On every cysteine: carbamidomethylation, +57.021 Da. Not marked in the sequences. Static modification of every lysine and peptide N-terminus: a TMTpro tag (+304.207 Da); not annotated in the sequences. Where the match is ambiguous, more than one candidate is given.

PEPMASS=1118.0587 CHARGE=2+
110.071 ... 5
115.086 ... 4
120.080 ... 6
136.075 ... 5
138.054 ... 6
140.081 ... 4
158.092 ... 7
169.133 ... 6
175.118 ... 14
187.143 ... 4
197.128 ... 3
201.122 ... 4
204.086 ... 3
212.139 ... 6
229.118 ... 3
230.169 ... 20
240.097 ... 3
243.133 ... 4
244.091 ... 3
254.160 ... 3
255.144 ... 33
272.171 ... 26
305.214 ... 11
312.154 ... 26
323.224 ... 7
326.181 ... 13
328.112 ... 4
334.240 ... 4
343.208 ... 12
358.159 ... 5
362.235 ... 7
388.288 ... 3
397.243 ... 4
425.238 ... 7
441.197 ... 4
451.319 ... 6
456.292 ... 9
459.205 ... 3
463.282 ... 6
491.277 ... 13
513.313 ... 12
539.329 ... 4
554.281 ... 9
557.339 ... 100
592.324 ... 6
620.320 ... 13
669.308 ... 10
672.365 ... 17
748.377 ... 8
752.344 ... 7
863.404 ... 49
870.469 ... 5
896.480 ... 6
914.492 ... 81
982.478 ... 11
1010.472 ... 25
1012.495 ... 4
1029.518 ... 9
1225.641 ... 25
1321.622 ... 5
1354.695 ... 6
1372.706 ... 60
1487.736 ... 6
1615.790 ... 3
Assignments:
175.118  y1+ +R
272.171  y2+ +P
343.208  y3+ +A
456.292  y4+ +I
557.339  y5+ +T
672.365  y6+ +D
914.492  y8+ +LE
1029.518  y9+ +D
1225.641  y11+ +PV
1372.706  y12+ +F
1487.736  y13+ +D
1615.790  y14+ +Q
362.235  b1+ +G
491.277  b2+ +E
620.320  b3+ +E
748.377  b4+ +Q
863.404  b5+ +D
1010.472  b6+ +F
1321.622  b9+ +PVD
158.092  y1-NH3+
254.160  y2-H2O+
255.144  y2-NH3+
326.181  y3-NH3+
539.329  y5-H2O+
896.480  y8-H2O+
1012.495  y9-NH3+
1354.695  y12-H2O+
334.240  a1+
463.282  a2+
592.324  a3+
982.478  a6+
169.133  PV-CO internal
197.128  PV internal
201.122  DL-CO internal
229.118  DL internal
243.133  LE internal
244.091  QD internal
312.154  PVD internal
358.159  DLE internal
425.238  PVDL internal
459.205  LEDT internal
554.281  PVDLE internal
669.308  PVDLED internal
120.080  imm F
305.214  whole tag
First choice: GEEQDFPVDLEDTIAPR
ID confidence: high
PTMs: only the fixed ones
Chemical formula: C91[13C]7H152N22[15N]2O35
Calculated monoisotopic mass: 2234.1027 Da
Error: +0.0 ppm
From protein: DNA topoisomerase 2-alpha (Top2a, Q01320)
Residues: 1489-1505
Residues whose order the peaks leave open: P7-V8, L10-E11

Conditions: Sample: Mus musculus. Proteins were digested with trypsin. The mass spectrometer used for acquisition was Orbitrap Fusion Lumos.